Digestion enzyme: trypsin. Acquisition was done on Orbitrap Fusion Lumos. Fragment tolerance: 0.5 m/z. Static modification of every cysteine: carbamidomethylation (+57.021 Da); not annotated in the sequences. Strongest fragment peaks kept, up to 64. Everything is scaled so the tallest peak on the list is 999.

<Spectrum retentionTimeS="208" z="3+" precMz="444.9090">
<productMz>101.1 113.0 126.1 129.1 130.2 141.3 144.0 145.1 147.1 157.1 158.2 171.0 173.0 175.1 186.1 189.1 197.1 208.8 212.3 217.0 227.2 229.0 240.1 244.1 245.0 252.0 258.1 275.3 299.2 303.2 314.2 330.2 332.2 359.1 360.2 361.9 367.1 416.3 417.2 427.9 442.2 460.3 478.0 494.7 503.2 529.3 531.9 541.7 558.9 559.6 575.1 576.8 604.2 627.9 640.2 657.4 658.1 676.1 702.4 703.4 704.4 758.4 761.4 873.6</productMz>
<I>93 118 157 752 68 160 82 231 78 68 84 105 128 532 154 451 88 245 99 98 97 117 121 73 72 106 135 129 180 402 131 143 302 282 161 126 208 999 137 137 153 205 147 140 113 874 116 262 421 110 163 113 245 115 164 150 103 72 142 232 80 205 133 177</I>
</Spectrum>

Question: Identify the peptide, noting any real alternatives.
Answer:
* SEKDDTQIIKR (99%)

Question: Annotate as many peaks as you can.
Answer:
  416.3 y3
  529.3 y4
  175.1 y1
  189.1 a2
  558.9 y9(2+)
  303.2 y2
  208.8 y3(2+)
  460.3 b4
  758.4 y6
  873.6 y7
  575.1 b5
  442.2 b4-H2O
  657.4 y5
  494.7 y8(2+)
  417.2 y3 isotope
  217.0 b2
  676.1 b6
  157.1 y1-H2O